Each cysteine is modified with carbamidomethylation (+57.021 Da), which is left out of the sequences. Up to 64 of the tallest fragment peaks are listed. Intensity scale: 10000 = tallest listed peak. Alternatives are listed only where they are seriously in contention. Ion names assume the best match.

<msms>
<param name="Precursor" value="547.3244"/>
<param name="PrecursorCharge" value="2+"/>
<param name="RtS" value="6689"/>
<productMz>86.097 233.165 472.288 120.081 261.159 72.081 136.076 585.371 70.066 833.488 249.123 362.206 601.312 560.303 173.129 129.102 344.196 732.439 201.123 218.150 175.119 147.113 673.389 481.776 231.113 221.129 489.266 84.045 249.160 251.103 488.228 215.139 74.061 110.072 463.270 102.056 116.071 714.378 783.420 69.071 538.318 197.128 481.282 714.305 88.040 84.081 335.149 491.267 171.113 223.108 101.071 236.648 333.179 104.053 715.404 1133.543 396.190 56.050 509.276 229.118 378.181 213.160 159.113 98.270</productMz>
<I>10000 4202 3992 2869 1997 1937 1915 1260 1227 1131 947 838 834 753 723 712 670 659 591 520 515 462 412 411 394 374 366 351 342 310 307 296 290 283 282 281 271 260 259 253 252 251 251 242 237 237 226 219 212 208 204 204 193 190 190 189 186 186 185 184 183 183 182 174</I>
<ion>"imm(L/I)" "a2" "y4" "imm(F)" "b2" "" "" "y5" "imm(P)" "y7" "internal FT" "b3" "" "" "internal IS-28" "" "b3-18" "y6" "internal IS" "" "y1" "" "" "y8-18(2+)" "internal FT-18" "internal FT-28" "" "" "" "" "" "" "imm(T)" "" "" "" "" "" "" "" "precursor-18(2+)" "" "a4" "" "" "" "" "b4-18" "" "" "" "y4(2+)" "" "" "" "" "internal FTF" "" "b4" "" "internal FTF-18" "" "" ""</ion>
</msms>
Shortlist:
  LFTFLPISR (99%)
Formula: C54H84N12O12
Precursor error: +1.0 ppm
Intensity explained: 70%
Backbone bonds with an ion: 5 of 8
Source protein: Tyrosine--tRNA ligase (CNAG_04896, J9VZX6)
Order not shown by the fragments: L1-F2, P6-S8

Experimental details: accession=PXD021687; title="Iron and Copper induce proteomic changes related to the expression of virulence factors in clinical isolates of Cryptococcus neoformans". The sample comes from Cryptococcus neoformans VNI. Cells were broken by bead beating in lysis buffer and the cytoplasmic extract was cleaned on a concentrator gel. Proteins were reduced, alkylated and digested in-gel with trypsin. Label-free nanoLC-MS/MS was run on an EASY-nLC1000 with a Q Exactive HF. The digest was prepared with trypsin. Recorded on Q Exactive HF.